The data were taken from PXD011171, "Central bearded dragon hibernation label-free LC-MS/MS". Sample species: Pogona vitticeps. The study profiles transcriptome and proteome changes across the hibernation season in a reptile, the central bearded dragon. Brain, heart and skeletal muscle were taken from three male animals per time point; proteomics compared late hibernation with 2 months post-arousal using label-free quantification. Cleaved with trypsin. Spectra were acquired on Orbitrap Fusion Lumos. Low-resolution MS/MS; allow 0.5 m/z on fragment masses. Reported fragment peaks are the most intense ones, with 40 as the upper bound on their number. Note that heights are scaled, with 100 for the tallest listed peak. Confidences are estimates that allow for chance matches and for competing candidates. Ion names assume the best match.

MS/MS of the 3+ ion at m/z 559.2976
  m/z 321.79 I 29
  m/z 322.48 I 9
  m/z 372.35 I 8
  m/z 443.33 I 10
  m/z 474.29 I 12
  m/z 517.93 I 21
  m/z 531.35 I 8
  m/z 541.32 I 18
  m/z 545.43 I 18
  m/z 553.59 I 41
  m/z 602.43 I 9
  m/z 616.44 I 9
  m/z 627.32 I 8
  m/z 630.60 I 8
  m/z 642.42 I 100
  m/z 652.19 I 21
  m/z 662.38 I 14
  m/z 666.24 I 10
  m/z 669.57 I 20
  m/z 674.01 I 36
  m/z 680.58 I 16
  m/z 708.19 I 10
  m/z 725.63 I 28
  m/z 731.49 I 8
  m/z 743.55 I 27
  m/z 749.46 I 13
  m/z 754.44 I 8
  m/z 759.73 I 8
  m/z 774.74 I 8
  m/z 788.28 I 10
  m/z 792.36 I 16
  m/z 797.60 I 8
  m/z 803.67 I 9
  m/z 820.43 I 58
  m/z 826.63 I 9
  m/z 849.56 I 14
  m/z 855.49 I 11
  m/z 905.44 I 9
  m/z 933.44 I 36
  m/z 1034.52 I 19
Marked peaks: y4 = 474.29, y5 = 545.43, y6 = 642.42, y6++ = 321.79, y7 = 743.55, y7++ = 372.35, b6 = 662.38, b7 = 749.46, b8 = 820.43, b9 = 933.44, b10 = 1034.52, b10++ = 517.93, parent-H2O+++ = 553.59
Best candidate: SMRATDSALTPAVSIR 0.90
Modified residues: none; Molecular formula: C69H122N22O24S; Theoretical neutral mass: 1674.8723 Da; Precursor error: -0.8 ppm; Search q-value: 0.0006; Protein's organism: Pogona vitticeps; Precursor neutral mass: 1674.871 Da